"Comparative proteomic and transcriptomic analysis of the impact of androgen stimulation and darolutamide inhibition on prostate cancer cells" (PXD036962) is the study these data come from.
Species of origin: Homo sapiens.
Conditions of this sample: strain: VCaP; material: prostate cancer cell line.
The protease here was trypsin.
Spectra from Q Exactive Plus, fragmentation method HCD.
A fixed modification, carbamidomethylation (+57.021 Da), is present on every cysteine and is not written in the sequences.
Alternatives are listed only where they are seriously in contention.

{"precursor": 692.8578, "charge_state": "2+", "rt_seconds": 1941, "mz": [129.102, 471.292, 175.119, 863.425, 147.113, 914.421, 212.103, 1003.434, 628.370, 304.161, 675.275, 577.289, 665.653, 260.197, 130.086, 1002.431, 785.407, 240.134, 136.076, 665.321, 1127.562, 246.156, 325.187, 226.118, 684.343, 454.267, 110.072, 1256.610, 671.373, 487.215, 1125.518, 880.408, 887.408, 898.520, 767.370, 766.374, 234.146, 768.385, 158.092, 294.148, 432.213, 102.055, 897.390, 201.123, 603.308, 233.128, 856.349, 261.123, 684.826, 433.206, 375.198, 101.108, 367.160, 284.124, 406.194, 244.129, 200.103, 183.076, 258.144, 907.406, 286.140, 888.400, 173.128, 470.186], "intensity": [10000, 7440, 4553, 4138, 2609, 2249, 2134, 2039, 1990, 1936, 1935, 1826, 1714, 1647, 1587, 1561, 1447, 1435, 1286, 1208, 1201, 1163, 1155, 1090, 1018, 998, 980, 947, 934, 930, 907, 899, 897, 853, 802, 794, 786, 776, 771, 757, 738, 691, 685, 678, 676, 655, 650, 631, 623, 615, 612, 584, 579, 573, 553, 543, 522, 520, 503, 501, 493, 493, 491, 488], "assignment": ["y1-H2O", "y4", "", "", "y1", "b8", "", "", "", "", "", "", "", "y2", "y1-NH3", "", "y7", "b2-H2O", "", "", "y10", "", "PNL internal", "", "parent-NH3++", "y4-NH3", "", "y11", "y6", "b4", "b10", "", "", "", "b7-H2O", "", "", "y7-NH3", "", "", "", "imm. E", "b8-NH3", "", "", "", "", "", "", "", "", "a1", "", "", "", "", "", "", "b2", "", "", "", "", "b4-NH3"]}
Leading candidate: KENDLNAEPNLK (99%)
Monoisotopic mass: 1383.6994 Da
Intensity explained: 47%
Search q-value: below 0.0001
From protein: Biorientation of chromosomes in cell division protein 1-like 1 (BOD1L1, Q8NFC6)
Location: 1412-1423
Neutral mass: 1383.701 Da